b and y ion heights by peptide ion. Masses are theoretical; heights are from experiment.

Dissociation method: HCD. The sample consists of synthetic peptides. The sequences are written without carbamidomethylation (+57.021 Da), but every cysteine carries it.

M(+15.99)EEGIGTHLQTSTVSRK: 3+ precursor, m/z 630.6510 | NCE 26
147.113 (5%) (y1),
277.085 (33%) (b2),
389.725 (2%) (y7^2),
390.246 (3%) (y3),
406.128 (22%) (b3),
436.184 (4%) (b8^2),
453.754 (3%) (y8^2),
463.149 (7%) (b4),
489.314 (4%) (y4),
492.726 (5%) (b9^2),
510.296 (6%) (y9^2),
556.756 (4%) (b10^2),
576.233 (6%) (b5),
578.825 (8%) (y10^2),
590.362 (5%) (y5),
607.280 (2%) (b11^2),
629.349 (6%) (y11^2),
657.860 (74%) (y12^2),
677.394 (9%) (y6),
714.402 (20%) (y13^2),
742.913 (98%) (y14^2),
778.442 (12%) (y7),
807.434 (100%) (y15^2),
871.955 (25%) (y16^2),
906.500 (11%) (y8),
1019.584 (5%) (y9),
1156.643 (2%) (y10)

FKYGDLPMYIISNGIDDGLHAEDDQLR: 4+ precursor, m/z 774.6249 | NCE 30
175.119 (34%) (y1),
276.171 (17%) (b2),
288.203 (7%) (y2),
411.213 (14%) (b7^2),
416.262 (38%) (y3),
439.234 (9%) (b3),
476.733 (6%) (b8^2),
492.231 (31%) (y8^2),
531.289 (33%) (y4),
558.265 (19%) (b9^2),
577.283 (39%) (y10^2),
611.282 (8%) (b5),
614.807 (9%) (b10^2),
634.797 (25%) (y11^2),
646.315 (19%) (y5),
692.310 (42%) (y12^2),
714.865 (3%) (b12^2),
724.366 (27%) (b6),
748.852 (18%) (y13^2),
771.887 (4%) (b13^2),
775.358 (55%) (y6),
777.363 (64%) (y14^2),
834.385 (37%) (y15^2),
846.395 (65%) (y7),
877.901 (100%) (y16^2),
934.443 (46%) (y17^2),
952.460 (47%) (b8),
983.454 (64%) (y8),
990.985 (9%) (y18^2),
1000.477 (4%) (b18^2),
1072.516 (4%) (y19^2),
1096.538 (7%) (y9),
1115.523 (55%) (b9),
1153.560 (22%) (y10),
1228.607 (42%) (b10),
1268.587 (9%) (y11),
1383.614 (20%) (y12),
1553.719 (5%) (y14)

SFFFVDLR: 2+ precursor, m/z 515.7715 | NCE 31
175.119 (8%) (y1),
235.108 (39%) (b2),
288.203 (30%) (y2),
325.187 (1%) (y5^2),
382.176 (9%) (b3),
398.721 (2%) (y6^2),
403.230 (13%) (y3),
502.298 (45%) (y4),
529.245 (1%) (b4),
649.367 (73%) (y5),
796.435 (100%) (y6),
943.504 (1%) (y7)

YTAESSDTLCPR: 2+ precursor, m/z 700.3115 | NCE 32
175.119 (6%) (y1),
265.118 (39%) (b2),
272.172 (32%) (y2),
336.155 (7%) (b3),
432.202 (27%) (y3),
465.198 (6%) (b4),
468.216 (1%) (y8^2),
545.286 (15%) (y4),
552.230 (1%) (b5),
646.334 (43%) (y5),
761.361 (26%) (y6),
848.393 (45%) (y7),
935.425 (100%) (y8),
1064.468 (47%) (y9),
1135.505 (76%) (y10),
1236.552 (12%) (y11)

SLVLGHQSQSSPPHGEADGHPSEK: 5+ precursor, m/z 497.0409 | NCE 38
147.113 (15%) (y1),
201.123 (82%) (b2),
230.624 (9%) (y4^2),
276.155 (13%) (y2),
299.153 (2%) (y5^2),
300.192 (11%) (b3),
327.664 (10%) (y6^2),
363.187 (27%) (y3),
385.177 (1%) (y7^2),
388.507 (4%) (y11^3),
420.696 (2%) (y8^2),
420.858 (3%) (y12^3),
453.209 (12%) (y13^3),
460.240 (100%) (y4),
485.217 (1%) (y9^2),
513.728 (4%) (y10^2),
582.257 (20%) (y11^2),
630.784 (11%) (y12^2),
654.321 (10%) (y6),
671.300 (4%) (y19^3),
679.310 (26%) (y13^2),
690.307 (2%) (y20^3),
722.826 (3%) (y14^2),
728.002 (1%) (y21^3),
766.342 (2%) (y15^2),
769.348 (3%) (y7),
840.385 (5%) (y8),
873.888 (2%) (y17^2),
969.427 (3%) (y9),
1026.449 (14%) (y10),
1163.508 (5%) (y11),
1260.560 (6%) (y12),
1357.613 (2%) (y13)

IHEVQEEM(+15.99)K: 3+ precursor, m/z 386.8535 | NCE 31
147.113 (31%) (y1),
240.134 (6%) (b4^2),
251.150 (56%) (b2),
294.148 (22%) (y2),
304.164 (6%) (b5^2),
380.193 (100%) (b3),
423.191 (8%) (y3),
479.261 (21%) (b4),
552.233 (12%) (y4)

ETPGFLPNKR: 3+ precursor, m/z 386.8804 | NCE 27
152.111 (1%) (y2^2),
175.119 (10%) (y1),
231.098 (8%) (b2),
257.658 (14%) (y4^2),
303.214 (5%) (y2),
314.200 (12%) (y5^2),
387.735 (7%) (y6^2),
416.245 (49%) (y7^2),
417.257 (11%) (y3),
464.772 (100%) (y8^2),
514.310 (78%) (y4),
532.240 (1%) (b5),
627.394 (16%) (y5),
774.462 (9%) (y6),
831.484 (18%) (y7)

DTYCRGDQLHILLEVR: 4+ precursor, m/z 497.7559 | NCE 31
175.119 (16%) (y1),
217.082 (18%) (b2),
274.187 (31%) (y2),
403.230 (11%) (y3),
440.274 (12%) (y7^2),
516.314 (29%) (y4),
536.959 (32%) (y13^3),
591.314 (100%) (y14^3),
624.996 (13%) (y15^3),
629.398 (52%) (y5),
742.482 (41%) (y6),
879.541 (10%) (y7)